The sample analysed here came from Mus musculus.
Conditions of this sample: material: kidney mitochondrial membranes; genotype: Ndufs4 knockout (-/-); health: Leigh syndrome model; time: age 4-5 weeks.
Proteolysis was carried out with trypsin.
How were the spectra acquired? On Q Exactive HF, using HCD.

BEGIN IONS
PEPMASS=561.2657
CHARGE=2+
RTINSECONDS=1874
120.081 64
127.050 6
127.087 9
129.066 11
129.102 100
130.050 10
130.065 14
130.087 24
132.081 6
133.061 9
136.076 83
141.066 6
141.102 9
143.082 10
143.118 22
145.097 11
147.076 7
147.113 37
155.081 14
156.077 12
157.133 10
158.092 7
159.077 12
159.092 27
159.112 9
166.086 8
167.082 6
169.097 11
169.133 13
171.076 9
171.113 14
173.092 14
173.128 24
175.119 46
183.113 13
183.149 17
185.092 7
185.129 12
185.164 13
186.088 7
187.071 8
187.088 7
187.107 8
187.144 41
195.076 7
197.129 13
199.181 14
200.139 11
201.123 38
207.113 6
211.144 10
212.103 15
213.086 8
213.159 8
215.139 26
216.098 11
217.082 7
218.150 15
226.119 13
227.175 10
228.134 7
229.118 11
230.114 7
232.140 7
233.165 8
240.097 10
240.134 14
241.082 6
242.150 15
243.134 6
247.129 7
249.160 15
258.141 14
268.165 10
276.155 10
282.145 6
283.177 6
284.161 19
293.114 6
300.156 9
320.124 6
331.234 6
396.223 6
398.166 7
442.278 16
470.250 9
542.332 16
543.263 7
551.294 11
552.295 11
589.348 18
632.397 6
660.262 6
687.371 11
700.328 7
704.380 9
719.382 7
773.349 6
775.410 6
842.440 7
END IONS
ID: GDSSADFPLGR
Reliability: highly likely
Molecular formula: C47H72N14O18; Calculated monoisotopic mass: 1120.5149 Da; Precursor error: +1.7 ppm; Bonds covered: 6 of 10; From protein: Cubilin (Cubn, Q9JLB4); Peptide ends: one end was not made by the enzyme
Peak identities: 120.081 Imm-F; 158.092 y1-NH3; 175.119 y1; 232.140 y2; 442.278 y4; 589.348 y5; 704.380 y6; 775.410 y7